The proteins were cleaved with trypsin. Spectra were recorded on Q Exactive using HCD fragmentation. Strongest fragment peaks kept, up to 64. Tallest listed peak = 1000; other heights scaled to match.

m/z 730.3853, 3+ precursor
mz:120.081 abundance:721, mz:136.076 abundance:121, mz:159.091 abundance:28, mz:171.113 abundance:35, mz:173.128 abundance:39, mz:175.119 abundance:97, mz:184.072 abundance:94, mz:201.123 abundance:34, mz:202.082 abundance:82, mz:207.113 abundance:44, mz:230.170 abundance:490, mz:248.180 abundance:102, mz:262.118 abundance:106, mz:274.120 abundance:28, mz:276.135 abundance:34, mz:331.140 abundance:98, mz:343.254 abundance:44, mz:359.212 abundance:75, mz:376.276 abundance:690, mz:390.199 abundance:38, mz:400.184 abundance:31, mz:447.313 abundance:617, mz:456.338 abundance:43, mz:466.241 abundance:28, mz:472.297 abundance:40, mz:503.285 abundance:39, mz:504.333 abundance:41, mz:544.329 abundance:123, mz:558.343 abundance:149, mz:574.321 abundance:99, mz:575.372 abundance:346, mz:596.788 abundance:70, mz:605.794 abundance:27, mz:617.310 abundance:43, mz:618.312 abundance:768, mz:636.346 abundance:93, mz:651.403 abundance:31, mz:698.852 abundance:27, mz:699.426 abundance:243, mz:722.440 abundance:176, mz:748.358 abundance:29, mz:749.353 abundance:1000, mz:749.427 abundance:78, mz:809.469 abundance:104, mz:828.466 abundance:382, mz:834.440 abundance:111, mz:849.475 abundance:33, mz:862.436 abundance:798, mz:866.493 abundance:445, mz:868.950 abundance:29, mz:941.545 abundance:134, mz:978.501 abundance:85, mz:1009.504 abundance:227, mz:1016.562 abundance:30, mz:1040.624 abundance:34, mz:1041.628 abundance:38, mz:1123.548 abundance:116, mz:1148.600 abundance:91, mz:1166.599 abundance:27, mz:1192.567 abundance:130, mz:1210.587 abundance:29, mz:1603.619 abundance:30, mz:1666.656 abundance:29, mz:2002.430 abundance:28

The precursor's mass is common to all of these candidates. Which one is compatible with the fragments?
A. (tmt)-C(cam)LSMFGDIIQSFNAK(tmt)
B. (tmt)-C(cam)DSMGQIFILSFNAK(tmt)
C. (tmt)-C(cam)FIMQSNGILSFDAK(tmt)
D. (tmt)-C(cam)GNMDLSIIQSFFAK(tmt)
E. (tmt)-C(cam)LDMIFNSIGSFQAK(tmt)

Candidate E. Matching b and y ions: 4 for A, 3 for B, 3 for C, 5 for D and 14 for E.

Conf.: 99%
Annotated peaks:
F immonium 120.081
internal IG 171.113
internal SI-CO 173.128
internal NS-H2O 184.072
internal SI 201.123
internal NS 202.082
intact tag 230.170
internal FN 262.118
internal FQ 276.135
y1 376.276
b1 390.199
y2 447.313
b2 503.285
y3-NH3 558.343
y3 575.372
b3 618.312
y4 722.440
b4 749.353
y5 809.469
a5 834.440
b5 862.436
y6 866.493
b6 1009.504
b7 1123.548
b8-H2O 1192.567
b8 1210.587